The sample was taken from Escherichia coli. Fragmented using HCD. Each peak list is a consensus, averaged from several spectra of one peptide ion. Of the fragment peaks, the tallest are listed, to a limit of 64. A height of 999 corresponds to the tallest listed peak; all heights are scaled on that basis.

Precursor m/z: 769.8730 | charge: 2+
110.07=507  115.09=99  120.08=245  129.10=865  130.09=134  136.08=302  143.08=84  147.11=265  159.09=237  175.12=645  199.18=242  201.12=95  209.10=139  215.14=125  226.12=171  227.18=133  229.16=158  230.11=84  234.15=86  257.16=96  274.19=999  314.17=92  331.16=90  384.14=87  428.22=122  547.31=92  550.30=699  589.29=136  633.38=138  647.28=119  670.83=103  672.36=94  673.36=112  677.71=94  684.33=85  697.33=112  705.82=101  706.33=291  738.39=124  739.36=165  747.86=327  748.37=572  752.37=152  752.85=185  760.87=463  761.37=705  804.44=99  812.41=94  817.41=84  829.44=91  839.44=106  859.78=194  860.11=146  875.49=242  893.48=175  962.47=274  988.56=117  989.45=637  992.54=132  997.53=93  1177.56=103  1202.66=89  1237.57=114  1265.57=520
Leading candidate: WGTPREFDFEVR
Estimated confidence: 90%
Lower-ranked matches: none close
Calculated mass: 1537.7314 Da | Share of listed intensity explained: 40% | Bonds covered: 4 of 11 | Source protein: Serine--tRNA ligase (serS, P0A8L1) | Position in protein: 126-137 | Species: Escherichia coli
Assignments:
imm F: 120.08
imm W: 159.09
y1+: 175.12
y2-NH3+: 257.16
y2+: 274.19
y4+: 550.30
y9-NH3++: 589.29
parent-H2O++: 760.87
parent-NH3++: 761.37
y6+: 812.41
b8+: 989.45
y9-NH3+: 1177.56
a10+: 1237.57
b10+: 1265.57